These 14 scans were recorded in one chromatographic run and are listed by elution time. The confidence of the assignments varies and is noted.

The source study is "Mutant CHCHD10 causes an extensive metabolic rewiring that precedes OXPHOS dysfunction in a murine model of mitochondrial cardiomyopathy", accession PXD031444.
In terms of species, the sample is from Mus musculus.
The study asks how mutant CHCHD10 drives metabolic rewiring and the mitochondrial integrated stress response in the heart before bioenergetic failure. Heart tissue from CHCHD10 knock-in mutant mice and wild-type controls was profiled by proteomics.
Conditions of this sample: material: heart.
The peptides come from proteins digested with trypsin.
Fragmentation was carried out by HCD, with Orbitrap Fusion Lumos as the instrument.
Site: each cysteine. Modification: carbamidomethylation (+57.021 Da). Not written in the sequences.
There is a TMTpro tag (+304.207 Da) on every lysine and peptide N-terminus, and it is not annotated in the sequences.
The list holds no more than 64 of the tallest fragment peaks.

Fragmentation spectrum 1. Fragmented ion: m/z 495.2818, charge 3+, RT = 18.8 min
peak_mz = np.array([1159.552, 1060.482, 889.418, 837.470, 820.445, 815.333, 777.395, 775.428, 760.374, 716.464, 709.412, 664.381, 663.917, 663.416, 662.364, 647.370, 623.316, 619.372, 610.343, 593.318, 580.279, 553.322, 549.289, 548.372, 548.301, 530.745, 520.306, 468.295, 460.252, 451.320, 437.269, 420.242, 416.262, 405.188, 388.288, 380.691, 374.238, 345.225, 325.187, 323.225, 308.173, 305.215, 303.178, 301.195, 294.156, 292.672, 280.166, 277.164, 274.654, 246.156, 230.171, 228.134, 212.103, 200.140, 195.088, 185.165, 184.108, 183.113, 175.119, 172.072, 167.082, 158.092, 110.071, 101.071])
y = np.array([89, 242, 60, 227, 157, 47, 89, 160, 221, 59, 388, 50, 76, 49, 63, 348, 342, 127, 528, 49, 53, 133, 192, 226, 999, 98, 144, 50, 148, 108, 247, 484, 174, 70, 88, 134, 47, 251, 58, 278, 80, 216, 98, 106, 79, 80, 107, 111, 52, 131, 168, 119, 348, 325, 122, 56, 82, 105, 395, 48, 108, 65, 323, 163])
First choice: DQVQVGHLQR
Estimated probability: 0.99
Not ruled out: -
Formula: C57[13C]7H107N19[15N]2O19
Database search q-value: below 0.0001
Source protein: Xin actin-binding repeat-containing protein 1 (Xirp1, O70373)
Observed mass: 1482.824 Da
Peak assignments: 101.071 [Imm-Q] | 110.071 [Imm-H] | 158.092 [y1-17] | 175.119 [y1] | 195.088 [internal-GH] | 200.140 [internal-QV-28] | 228.134 [internal-QV] | 277.164 [y4^2] | 294.156 [internal-VGH] | 303.178 [y2] | 305.215 [whole tag] | 308.173 [internal-GHL] | 416.262 [y3] | 420.242 [b1] | 520.306 [a2] | 548.301 [b2] | 553.322 [y4] | 593.318 [y5-17] | 610.343 [y5] | 619.372 [a3] | 647.370 [b3] | 709.412 [y6] | 775.428 [b4] | 820.445 [y7-17] | 837.470 [y7]

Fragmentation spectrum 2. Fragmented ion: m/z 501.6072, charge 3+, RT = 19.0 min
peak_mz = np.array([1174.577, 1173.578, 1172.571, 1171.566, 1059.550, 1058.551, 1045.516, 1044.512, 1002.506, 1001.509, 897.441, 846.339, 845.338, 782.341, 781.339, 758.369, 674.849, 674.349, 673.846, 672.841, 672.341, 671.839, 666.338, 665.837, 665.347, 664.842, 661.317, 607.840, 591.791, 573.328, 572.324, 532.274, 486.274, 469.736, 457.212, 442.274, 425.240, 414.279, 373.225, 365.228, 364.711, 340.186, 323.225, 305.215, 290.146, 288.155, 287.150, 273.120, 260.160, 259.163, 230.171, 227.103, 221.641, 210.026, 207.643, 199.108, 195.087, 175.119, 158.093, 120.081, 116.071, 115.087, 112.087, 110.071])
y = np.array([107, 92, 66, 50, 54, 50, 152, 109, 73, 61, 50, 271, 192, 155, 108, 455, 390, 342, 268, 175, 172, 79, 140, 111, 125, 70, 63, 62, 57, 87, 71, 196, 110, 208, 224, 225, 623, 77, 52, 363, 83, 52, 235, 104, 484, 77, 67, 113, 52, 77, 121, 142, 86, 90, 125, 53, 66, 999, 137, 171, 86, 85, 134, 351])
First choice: HFRPELEDR
Estimated probability: 0.99
Not ruled out: -
Formula: C60[13C]7H104N18[15N]2O19
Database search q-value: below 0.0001
Source protein: NADH dehydrogenase [ubiquinone] flavoprotein 1, mitochondrial (Ndufv1, Q91YT0)
Observed mass: 1501.800 Da
Peak assignments: 110.071 [Imm-H] | 112.087 [Imm-R-17] | 120.081 [Imm-F] | 158.093 [y1-17] | 175.119 [y1] | 221.641 [b1^2] | 273.120 [y2-17] | 290.146 [y2] | 305.215 [whole tag] | 340.186 [internal-PEL] | 364.711 [b3-17^2] | 373.225 [b3^2] | 414.279 [a1] | 442.274 [b1] | 486.274 [b5^2] | 532.274 [y4] | 661.317 [y5] | 758.369 [y6] | 897.441 [y7-17] | 1044.512 [y8-17]

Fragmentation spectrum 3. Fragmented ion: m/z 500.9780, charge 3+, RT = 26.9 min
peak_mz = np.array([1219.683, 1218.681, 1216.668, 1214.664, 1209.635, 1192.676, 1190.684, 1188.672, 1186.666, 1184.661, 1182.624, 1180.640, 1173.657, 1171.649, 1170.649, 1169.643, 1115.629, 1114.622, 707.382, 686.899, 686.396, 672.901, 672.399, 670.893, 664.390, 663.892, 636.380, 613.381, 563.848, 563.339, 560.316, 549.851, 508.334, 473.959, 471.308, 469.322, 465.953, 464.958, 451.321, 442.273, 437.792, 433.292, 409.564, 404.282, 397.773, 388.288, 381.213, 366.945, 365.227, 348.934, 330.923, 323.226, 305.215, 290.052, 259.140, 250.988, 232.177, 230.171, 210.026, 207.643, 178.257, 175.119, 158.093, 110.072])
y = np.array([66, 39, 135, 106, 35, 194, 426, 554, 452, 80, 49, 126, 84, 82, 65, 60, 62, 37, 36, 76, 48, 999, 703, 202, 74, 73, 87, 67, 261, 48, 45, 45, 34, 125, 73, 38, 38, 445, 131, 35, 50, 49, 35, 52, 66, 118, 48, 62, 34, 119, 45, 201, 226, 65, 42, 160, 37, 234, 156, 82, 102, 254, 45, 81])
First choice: GKFGQVTR
Estimated probability: 0.90
Not ruled out: -
Formula: C55[13C]14H115N15[15N]4O17
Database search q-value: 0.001
Source protein: Laminin subunit alpha-4 (Lama4, P97927)
Observed mass: 1499.912 Da
Peak assignments: 158.093 [y1-17] | 175.119 [y1] | 259.140 [y2-17] | 305.215 [whole tag] | 397.773 [b2^2] | 471.308 [b3^2] | 560.316 [y5] | 563.848 [b5^2] | 613.381 [b6^2] | 707.382 [y6]

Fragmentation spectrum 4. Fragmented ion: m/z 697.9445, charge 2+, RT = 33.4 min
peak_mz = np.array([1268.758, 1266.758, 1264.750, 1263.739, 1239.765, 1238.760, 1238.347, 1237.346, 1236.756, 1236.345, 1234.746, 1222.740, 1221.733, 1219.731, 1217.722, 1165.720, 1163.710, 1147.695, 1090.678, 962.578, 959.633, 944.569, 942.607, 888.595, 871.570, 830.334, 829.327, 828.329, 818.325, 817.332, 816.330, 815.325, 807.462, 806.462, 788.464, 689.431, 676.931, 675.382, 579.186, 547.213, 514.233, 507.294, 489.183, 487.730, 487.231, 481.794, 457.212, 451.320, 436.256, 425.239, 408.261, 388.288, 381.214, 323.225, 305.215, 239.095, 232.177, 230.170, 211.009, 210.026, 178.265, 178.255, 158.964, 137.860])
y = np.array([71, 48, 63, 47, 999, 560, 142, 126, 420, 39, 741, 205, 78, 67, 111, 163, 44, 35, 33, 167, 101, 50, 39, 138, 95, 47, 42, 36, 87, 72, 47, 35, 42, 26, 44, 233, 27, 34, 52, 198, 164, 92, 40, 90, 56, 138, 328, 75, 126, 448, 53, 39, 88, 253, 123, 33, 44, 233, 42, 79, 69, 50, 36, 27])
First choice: MAPALRK
Estimated probability: 0.90
Not ruled out: -
Formula: C50[13C]14H113N13[15N]4O14S
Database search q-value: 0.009
Source protein: NADH dehydrogenase [ubiquinone] iron-sulfur protein 7, mitochondrial (Ndufs7, Q9DC70)
Observed mass: 1393.874 Da
Peak assignments: 305.215 [whole tag] | 408.261 [a1] | 436.256 [b1] | 451.320 [y1] | 507.294 [b2] | 675.382 [b4] | 689.431 [precursor-17^2] | 788.464 [b5] | 871.570 [y5-17] | 888.595 [y5] | 942.607 [y6-17] | 944.569 [b6] | 959.633 [y6]

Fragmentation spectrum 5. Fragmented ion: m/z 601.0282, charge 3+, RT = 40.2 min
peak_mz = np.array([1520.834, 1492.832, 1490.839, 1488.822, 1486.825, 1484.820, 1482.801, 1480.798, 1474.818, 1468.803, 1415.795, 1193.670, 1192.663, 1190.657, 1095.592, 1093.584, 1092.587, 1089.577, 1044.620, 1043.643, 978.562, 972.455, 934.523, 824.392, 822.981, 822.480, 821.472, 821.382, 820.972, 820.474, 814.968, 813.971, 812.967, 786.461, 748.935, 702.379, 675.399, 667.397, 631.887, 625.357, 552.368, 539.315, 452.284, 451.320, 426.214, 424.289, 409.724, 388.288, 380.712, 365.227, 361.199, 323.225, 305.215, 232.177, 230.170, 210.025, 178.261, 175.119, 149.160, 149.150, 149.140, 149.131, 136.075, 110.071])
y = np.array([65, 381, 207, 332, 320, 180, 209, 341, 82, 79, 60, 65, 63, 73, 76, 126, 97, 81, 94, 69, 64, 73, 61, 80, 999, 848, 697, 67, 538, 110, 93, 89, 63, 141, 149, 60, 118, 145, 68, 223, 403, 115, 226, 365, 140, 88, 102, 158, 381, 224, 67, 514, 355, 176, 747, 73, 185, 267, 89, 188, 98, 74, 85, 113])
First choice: FSYKDTK
Estimated probability: 0.90
Not ruled out: -
Formula: C65[13C]21H136N12[15N]6O22
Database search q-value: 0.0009
Source protein: LIM domain only 7 (Lmo7, A0AAQ4VMW3)
Observed mass: 1800.063 Da
Peak assignments: 136.075 [Imm-Y] | 305.215 [whole tag] | 424.289 [a1] | 451.320 [y1] | 452.284 [b1] | 539.315 [b2] | 552.368 [y2] | 625.357 [b5^2] | 631.887 [y5^2] | 667.397 [y3] | 675.399 [y6^2] | 702.379 [b3]

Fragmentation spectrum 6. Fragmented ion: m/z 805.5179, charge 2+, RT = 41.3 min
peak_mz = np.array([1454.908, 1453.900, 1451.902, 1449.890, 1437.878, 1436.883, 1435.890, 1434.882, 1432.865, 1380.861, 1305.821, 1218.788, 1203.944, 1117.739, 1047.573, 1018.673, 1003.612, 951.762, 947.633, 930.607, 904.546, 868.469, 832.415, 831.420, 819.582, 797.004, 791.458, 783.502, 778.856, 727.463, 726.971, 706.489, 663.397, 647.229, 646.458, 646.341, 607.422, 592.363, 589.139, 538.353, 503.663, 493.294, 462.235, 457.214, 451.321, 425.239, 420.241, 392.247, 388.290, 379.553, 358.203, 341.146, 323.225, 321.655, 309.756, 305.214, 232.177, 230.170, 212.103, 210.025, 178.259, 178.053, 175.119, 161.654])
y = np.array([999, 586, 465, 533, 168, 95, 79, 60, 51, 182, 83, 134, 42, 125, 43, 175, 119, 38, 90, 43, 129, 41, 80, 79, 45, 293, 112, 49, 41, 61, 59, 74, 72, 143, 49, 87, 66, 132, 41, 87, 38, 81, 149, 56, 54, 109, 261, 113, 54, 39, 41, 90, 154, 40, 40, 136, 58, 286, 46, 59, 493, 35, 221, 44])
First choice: STVAQLVKR
Estimated probability: 0.99
Not ruled out: -
Formula: C59[13C]14H130N16[15N]4O19
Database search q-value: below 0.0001
Source protein: ATP synthase F(1) complex subunit alpha, mitochondrial (Atp5f1a, Q03265)
Observed mass: 1609.021 Da
Peak assignments: 175.119 [y1] | 305.214 [whole tag] | 392.247 [b1] | 493.294 [b2] | 592.363 [b3] | 607.422 [y2] | 663.397 [b4] | 706.489 [y3] | 791.458 [b5] | 797.004 [precursor-17^2] | 819.582 [y4] | 904.546 [b6] | 930.607 [y5-17] | 947.633 [y5] | 1003.612 [b7] | 1018.673 [y6] | 1117.739 [y7] | 1218.788 [y8]

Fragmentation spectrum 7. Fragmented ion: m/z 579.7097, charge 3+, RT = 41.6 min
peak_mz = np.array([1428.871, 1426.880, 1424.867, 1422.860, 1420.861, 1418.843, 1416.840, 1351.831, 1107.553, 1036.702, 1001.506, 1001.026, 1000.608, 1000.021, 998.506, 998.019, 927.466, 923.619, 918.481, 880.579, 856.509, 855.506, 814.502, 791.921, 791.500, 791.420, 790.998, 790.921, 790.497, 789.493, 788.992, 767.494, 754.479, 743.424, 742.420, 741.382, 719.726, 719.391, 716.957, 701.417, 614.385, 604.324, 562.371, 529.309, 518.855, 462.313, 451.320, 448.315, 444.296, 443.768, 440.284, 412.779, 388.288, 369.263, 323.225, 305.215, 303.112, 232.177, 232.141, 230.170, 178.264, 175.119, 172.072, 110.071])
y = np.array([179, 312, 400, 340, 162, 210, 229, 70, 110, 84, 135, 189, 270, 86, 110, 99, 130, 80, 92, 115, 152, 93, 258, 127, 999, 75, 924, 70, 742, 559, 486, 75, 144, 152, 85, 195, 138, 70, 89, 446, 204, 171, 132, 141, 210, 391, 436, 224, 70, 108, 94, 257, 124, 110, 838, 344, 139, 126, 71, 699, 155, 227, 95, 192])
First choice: KVSISYK
Estimated probability: 0.65
Not ruled out: KVSSIYK [0.10]
These differ by one swap of neighbours.
Observed mass: 1736.107 Da
Peak assignments, assuming the first: 305.215 [whole tag] | 369.263 [b1^2] | 451.320 [y1] | 462.313 [b3^2] | 518.855 [b4^2] | 562.371 [b5^2] | 614.385 [y2] | 701.417 [y3] | 814.502 [y4] | 923.619 [b3] | 1000.608 [y6] | 1036.702 [b4]

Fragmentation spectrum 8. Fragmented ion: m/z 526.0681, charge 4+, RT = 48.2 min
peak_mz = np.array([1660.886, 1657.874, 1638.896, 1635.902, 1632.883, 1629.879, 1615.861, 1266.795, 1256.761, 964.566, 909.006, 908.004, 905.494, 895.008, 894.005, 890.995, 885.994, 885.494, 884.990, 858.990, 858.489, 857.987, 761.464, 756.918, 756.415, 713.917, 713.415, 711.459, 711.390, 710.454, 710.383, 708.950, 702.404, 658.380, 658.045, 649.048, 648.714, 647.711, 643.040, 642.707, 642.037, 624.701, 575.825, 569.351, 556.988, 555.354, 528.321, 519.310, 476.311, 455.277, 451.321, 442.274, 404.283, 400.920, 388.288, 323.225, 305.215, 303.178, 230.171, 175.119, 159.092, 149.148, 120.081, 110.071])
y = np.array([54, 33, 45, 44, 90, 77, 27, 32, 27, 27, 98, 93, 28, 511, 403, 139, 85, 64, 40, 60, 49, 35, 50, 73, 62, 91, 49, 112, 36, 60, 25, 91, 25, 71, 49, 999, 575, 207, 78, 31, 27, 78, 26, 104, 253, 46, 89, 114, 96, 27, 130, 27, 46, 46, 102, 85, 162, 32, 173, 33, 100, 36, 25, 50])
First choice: VDKWWGNRK
Estimated probability: 0.90
Not ruled out: -
Formula: C79[13C]21H156N20[15N]6O22
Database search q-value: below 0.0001
Observed mass: 2100.243 Da
Peak assignments: 159.092 [Imm-W] | 305.215 [whole tag] | 404.283 [b1] | 451.321 [y1] | 476.311 [b3^2] | 519.310 [b2] | 528.321 [y7^3] | 569.351 [b4^2] | 575.825 [y6^2] | 761.464 [y4-17] | 964.566 [y5]

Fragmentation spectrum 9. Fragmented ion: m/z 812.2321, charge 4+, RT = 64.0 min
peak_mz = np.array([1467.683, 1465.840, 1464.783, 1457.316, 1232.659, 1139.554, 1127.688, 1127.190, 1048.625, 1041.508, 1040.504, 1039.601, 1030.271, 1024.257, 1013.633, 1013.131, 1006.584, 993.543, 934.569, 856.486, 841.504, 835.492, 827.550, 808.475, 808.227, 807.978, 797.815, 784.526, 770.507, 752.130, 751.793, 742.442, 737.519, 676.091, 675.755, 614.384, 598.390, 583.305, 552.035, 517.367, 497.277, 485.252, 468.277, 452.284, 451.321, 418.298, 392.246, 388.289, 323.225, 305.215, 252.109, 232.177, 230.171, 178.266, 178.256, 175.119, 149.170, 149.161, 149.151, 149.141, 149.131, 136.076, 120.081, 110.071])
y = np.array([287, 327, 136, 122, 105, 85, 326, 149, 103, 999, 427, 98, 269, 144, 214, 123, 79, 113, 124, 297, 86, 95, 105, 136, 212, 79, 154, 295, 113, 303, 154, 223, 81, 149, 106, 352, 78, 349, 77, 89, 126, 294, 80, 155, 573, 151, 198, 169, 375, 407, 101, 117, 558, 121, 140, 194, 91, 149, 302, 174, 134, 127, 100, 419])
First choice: KGAEKLLGSLDIDHNQYK
Estimated probability: 0.90
Not ruled out: -
Formula: C121[13C]28H245N29[15N]8O41
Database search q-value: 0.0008
Observed mass: 3244.899 Da
Peak assignments: 110.071 [Imm-H] | 136.076 [Imm-Y] | 305.215 [whole tag] | 451.321 [y1] | 497.277 [y5^2] | 614.384 [y2] | 675.755 [b11^3] | 676.091 [b11^3 M+1] | 737.519 [b1] | 742.442 [y3] | 751.793 [b13^3] | 752.130 [b13^3 M+1] | 770.507 [b6^2] | 807.978 [precursor-17^4] | 808.227 [precursor-17^4 M+1] | 808.475 [precursor-17^4 M+2] | 835.492 [b15^3] | 856.486 [y4] | 993.543 [y5] | 1013.131 [b11^2] | 1013.633 [b11^2 M+1] | 1127.190 [b13^2] | 1127.688 [b13^2 M+1]

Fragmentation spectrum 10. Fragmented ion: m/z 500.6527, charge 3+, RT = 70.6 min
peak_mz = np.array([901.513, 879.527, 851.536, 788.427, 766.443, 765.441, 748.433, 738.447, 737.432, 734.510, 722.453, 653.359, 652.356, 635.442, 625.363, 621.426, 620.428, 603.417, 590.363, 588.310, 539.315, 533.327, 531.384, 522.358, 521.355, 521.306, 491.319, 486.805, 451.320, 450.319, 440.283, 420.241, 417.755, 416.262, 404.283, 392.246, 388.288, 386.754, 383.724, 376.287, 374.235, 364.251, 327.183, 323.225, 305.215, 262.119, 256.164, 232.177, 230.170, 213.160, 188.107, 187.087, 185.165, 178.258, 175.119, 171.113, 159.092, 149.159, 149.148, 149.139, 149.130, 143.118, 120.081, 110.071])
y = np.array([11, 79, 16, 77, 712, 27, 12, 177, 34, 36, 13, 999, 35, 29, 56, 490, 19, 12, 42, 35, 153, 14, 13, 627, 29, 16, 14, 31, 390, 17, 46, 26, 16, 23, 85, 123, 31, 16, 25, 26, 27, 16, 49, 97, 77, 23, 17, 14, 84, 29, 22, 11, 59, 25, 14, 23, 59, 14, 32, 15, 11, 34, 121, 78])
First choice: SFNLIVAK
Estimated probability: 0.99
Not ruled out: -
Formula: C58[13C]14H120N12[15N]4O17
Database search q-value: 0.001
Source protein: Carnitine O-palmitoyltransferase 2, mitochondrial (Cpt2, P52825)
Observed mass: 1498.936 Da
Peak assignments: 120.081 [Imm-F] | 143.118 [internal-VA-28] | 171.113 [internal-VA] | 185.165 [internal-IV-28] | 213.160 [internal-IV] | 262.119 [internal-FN] | 305.215 [whole tag] | 364.251 [a1] | 392.246 [b1] | 451.320 [y1] | 521.306 [b2-18] | 522.358 [y2] | 539.315 [b2] | 603.417 [y3-18] | 621.426 [y3] | 625.363 [a3] | 653.359 [b3] | 734.510 [y4] | 738.447 [a4] | 748.433 [b4-18] | 766.443 [b4] | 851.536 [a5] | 879.527 [b5]

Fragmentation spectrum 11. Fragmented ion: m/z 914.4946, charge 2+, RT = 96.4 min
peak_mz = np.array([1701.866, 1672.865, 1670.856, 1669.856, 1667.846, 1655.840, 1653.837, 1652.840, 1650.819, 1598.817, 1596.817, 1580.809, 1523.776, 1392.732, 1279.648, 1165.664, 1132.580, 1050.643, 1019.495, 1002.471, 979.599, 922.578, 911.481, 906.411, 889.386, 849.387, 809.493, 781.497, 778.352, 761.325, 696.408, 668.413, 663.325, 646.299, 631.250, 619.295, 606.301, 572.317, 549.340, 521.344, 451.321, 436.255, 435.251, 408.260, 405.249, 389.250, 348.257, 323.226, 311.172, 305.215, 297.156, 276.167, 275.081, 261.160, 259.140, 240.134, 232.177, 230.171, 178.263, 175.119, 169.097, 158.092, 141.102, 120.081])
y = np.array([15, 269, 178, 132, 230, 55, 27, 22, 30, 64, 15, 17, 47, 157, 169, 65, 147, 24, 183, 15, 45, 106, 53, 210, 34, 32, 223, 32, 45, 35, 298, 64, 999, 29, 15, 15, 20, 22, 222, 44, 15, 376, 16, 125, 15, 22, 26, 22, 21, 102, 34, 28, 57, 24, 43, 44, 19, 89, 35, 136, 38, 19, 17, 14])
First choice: MLFLLGADGGCITR
Estimated probability: 0.99
Not ruled out: -
Formula: C74[13C]7H135N19[15N]2O22S2
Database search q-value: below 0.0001
Source protein: NADH-ubiquinone oxidoreductase 75 kDa subunit, mitochondrial (Ndufs1, Q91VD9)
Observed mass: 1826.975 Da
Peak assignments: 120.081 [Imm-F] | 158.092 [y1-17] | 175.119 [y1] | 259.140 [y2-17] | 261.160 [internal-LF] | 275.081 [internal-GGC] | 276.167 [y2] | 305.215 [whole tag] | 389.250 [y3] | 408.260 [a1] | 436.255 [b1] | 521.344 [a2] | 549.340 [b2] | 606.301 [y5] | 646.299 [y6-17] | 663.325 [y6] | 668.413 [a3] | 696.408 [b3] | 761.325 [y7-17] | 778.352 [y7] | 781.497 [a4] | 809.493 [b4] | 849.387 [y8] | 889.386 [y9-17] | 906.411 [y9] | 922.578 [b5] | 979.599 [b6] | 1002.471 [y10-17] | 1019.495 [y10] | 1050.643 [b7] | 1132.580 [y11] | 1165.664 [b8] | 1279.648 [y12] | 1392.732 [y13]

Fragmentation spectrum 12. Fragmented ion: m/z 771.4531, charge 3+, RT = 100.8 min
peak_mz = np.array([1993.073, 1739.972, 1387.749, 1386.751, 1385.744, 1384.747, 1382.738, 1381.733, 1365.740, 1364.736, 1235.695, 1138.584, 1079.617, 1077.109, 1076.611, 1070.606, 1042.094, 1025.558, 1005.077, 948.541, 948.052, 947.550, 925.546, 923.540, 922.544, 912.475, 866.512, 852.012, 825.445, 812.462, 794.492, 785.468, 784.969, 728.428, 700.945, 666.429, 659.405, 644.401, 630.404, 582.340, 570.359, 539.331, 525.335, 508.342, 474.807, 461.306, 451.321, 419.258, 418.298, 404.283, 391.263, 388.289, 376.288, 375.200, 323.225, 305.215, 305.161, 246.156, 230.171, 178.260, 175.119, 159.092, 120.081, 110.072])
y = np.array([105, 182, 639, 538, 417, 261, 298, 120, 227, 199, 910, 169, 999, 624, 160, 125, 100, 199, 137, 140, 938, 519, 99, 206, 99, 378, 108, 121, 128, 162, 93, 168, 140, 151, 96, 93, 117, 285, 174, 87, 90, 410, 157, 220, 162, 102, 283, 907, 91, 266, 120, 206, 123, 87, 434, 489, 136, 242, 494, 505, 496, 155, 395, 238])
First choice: NPKEPLISGWLFFR
Estimated probability: 0.99
Not ruled out: -
Formula: C99[13C]14H172N22[15N]4O25
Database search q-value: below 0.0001
Source protein: Sarcoplasmic/endoplasmic reticulum calcium ATPase 2 (Atp2a2, O55143)
Observed mass: 2311.337 Da
Peak assignments: 120.081 [Imm-F] | 159.092 [Imm-W] | 175.119 [y1] | 305.161 [y2-17] | 305.215 [whole tag] | 391.263 [a1] | 419.258 [b1] | 474.807 [b3^2] | 539.331 [b4^2] | 582.340 [y4] | 644.401 [b6^2] | 659.405 [internal-PKE] | 700.945 [b7^2] | 825.445 [y6] | 912.475 [y7] | 922.544 [b11^2] | 947.550 [y13^2] | 948.052 [y13^2 M+1] | 1025.558 [y8] | 1235.695 [y10] | 1364.736 [y11] | 1365.740 [y11 M+1]
Probably co-isolated: VFFNILEEAR, charge 2, m/z 771.44; its peaks: 246.156 [y2] | 375.200 [y3] | 812.462 [b4] | 925.546 [b5] | 1138.584 [y9]

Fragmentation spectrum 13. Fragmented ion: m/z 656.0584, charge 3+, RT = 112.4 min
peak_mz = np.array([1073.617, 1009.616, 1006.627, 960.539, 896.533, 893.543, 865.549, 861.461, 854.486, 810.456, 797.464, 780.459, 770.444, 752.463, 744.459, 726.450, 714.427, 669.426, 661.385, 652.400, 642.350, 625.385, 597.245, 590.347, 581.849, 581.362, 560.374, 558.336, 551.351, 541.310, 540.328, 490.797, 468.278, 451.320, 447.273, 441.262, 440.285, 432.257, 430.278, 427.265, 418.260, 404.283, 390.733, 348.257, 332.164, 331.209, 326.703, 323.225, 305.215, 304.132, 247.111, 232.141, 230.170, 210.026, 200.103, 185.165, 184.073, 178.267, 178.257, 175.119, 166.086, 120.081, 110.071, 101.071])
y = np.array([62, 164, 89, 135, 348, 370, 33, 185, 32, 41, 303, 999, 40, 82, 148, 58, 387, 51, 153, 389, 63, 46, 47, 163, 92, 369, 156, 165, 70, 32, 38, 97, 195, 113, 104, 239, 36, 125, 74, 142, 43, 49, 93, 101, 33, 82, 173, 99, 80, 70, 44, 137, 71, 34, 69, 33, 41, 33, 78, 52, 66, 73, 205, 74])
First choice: YLAQIIVM[Oxidation]GVQVVGR
Estimated probability: 0.99
Not ruled out: -
Formula: C83[13C]7H153N21[15N]2O23S
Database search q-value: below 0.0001
Source protein: Mitochondrial import inner membrane translocase subunit TIM16 (Pam16, Q9CQV1)
Observed mass: 1965.153 Da
Peak assignments: 101.071 [Imm-Q] | 175.119 [y1] | 200.103 [internal-AQ] | 232.141 [y2] | 247.111 [internal-VM[Oxidation]] | 304.132 [internal-VM[Oxidation]G] | 305.215 [whole tag] | 331.209 [y3] | 430.278 [y4] | 440.285 [a1] | 468.278 [b1] | 541.310 [y5-17] | 558.336 [y5] | 581.362 [b2] | 652.400 [b3] | 714.427 [y7] | 752.463 [a4] | 780.459 [b4] | 797.464 [y8-64] | 861.461 [y8] | 865.549 [a5] | 893.543 [b5] | 896.533 [y9-64] | 960.539 [y9] | 1006.627 [b6] | 1009.616 [y10-64] | 1073.617 [y10]

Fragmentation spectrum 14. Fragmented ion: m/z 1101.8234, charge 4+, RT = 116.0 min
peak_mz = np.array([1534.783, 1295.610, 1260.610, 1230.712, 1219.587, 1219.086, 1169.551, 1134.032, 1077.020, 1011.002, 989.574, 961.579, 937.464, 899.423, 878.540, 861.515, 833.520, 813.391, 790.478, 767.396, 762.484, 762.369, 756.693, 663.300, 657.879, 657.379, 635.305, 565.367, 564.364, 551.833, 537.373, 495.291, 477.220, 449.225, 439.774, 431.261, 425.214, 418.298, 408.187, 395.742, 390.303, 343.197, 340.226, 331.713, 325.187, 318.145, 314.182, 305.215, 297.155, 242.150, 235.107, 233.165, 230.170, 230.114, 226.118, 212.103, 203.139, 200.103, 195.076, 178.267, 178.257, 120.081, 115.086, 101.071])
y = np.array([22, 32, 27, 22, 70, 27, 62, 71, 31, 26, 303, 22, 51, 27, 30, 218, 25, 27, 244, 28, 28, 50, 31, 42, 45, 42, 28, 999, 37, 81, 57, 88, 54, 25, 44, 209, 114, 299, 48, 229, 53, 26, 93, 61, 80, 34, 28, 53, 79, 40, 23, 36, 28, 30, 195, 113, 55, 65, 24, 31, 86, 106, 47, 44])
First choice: LFPQAQIQTVPNAGHWVHSDKPQDFMDAVTSFLA
Estimated probability: 0.60
Not ruled out: -
Observed mass: 4403.264 Da
Peak assignments: 101.071 [Imm-Q] | 120.081 [Imm-F] | 200.103 [internal-QA] | 203.139 [y2] | 212.103 [internal-PN] | 226.118 [internal-PQ] | 230.114 [internal-QT] | 235.107 [internal-SF] | 242.150 [internal-QI] | 297.155 [internal-PQA] | 305.215 [whole tag] | 325.187 [internal-IQT-18] | 343.197 [internal-IQT] | 390.303 [a1] | 418.298 [b1] | 425.214 [internal-PQAQ] | 477.220 [internal-PNAGH] | 537.373 [a2] | 565.367 [b2] | 663.300 [internal-PNAGHW] | 762.484 [a4] | 790.478 [b4] | 833.520 [a5] | 861.515 [b5] | 961.579 [a6] | 989.574 [b6] | 1230.712 [b8]